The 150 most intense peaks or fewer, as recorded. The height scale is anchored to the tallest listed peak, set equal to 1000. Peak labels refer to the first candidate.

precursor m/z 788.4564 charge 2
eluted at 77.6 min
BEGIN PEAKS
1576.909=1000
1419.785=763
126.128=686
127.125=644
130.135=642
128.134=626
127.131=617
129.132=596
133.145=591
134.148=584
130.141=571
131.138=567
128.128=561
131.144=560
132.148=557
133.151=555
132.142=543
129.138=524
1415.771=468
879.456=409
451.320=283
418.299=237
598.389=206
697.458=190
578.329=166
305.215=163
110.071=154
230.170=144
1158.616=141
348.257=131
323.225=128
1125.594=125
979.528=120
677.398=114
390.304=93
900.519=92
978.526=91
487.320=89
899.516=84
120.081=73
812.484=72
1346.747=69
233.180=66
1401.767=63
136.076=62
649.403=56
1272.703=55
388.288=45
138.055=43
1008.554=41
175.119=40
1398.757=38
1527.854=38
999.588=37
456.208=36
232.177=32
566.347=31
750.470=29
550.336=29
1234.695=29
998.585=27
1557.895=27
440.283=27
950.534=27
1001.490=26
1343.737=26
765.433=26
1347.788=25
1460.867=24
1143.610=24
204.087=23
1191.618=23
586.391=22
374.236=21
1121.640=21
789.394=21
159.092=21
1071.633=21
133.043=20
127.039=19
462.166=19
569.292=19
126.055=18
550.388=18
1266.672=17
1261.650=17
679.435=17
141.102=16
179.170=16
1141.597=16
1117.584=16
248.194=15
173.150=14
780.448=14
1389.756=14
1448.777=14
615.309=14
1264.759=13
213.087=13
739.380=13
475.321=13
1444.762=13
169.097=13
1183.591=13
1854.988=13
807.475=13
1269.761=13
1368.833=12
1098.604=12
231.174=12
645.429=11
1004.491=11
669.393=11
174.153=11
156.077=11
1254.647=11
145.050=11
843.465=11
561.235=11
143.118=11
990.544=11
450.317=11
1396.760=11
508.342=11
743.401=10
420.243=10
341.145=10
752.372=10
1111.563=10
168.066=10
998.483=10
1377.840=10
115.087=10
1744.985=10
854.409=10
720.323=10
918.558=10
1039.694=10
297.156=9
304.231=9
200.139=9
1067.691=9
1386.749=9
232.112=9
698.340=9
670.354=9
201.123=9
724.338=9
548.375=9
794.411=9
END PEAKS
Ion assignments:
mz,ion
120.081,F immonium
126.128,reporter
127.125,reporter
127.131,reporter
128.128,reporter
128.134,reporter
129.132,reporter
129.138,reporter
130.135,reporter
130.141,reporter
131.138,reporter
131.144,reporter
132.142,reporter
132.148,reporter
133.043,C(cam) immonium
133.145,reporter
133.151,reporter
134.148,reporter
305.215,intact tag
390.304,a1+
418.299,b1+
451.320,y1+
462.166,C[Carbamidomethyl]VSD internal
550.336,a2+
578.329,b2+
598.389,y2+
649.403,a3+
677.398,b3+
697.458,y3+
812.484,y4+
879.456,b5+
899.516,y5+
900.519,y5+ iso1
950.534,a6+
978.526,b6+
998.585,y6+
1125.594,b7+
1141.597,y7-NH3+
1158.616,y7+
Top candidate: [TMTpro]-LC[Carbamidomethyl]VSDVFK[TMTpro]
Assignment confidence: 0.99
Could also be: nothing close
Calculated mass: 1574.8987 Da | Precursor mass error: -0.3 ppm | Bond coverage: 7 of 7 | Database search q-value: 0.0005 | Protein match: HBS1-like protein (Hbs1l, Q6AXM7) | Protein's organism: Rattus norvegicus

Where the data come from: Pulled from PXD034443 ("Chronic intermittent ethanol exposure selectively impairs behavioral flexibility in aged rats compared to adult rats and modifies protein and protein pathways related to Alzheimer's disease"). The sample was taken from Rattus norvegicus. Recorded for this sample: material: hippocampus; time: young adult (8 weeks old at start); tmt mix: ethanol gavage and water gavage rats; fraction: 13. Digestion protease: trypsin. The experiment used Q Exactive HF as its mass spectrometer.